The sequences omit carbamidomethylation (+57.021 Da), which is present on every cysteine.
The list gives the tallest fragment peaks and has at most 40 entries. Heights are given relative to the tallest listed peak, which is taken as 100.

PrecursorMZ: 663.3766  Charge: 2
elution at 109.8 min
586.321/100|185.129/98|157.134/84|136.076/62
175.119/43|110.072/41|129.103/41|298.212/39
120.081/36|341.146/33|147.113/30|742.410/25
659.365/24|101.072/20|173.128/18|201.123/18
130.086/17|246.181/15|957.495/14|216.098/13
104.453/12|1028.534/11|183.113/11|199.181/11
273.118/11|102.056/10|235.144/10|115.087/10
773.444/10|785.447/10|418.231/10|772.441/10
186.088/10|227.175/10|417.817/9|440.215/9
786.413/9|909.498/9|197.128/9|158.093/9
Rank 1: AILASQGVPAGDVK, probability 99%
Formula: C58H100N16O19; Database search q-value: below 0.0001; Protein match: NMT1/THI5-like protein (L490_0391, A0ABR4R7L1); Organism: Bordetella bronchiseptica; Order not shown by the fragments: A1-I2, S5-Q6, G7-V8, P9-A10, G11-D12
Fragment annotation:
586.321/100 [y6]|185.129/98 [b2]|157.134/84 [a2]|136.076/62 [n/a]
175.119/43 [n/a]|110.072/41 [n/a]|129.103/41 [y1-H2O]|298.212/39 [b3]
120.081/36 [n/a]|341.146/33 [int PAGD]|147.113/30 [y1]|742.410/25 [y8]
659.365/24 [n/a]|101.072/20 [immonium Q]|173.128/18 [n/a]|201.123/18 [n/a]
130.086/17 [y1-NH3]|246.181/15 [y2]|957.495/14 [y10]|216.098/13 [int SQ]
104.453/12 [n/a]|1028.534/11 [y11]|183.113/11 [n/a]|199.181/11 [int IL-CO]
273.118/11 [int SQG]|102.056/10 [n/a]|235.144/10 [n/a]|115.087/10 [n/a]
773.444/10 [n/a]|785.447/10 [n/a]|418.231/10 [y4]|772.441/10 [n/a]
186.088/10 [int QG]|227.175/10 [int IL]|417.817/9 [n/a]|440.215/9 [int PAGDV]
786.413/9 [n/a]|909.498/9 [n/a]|197.128/9 [int VP]|158.093/9 [int QG-CO]

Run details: The specimen is from Bordetella bronchiseptica. The sample: material: cells; medium: Stainer-Scholte medium. Digest: trypsin. Instrument: Q Exactive.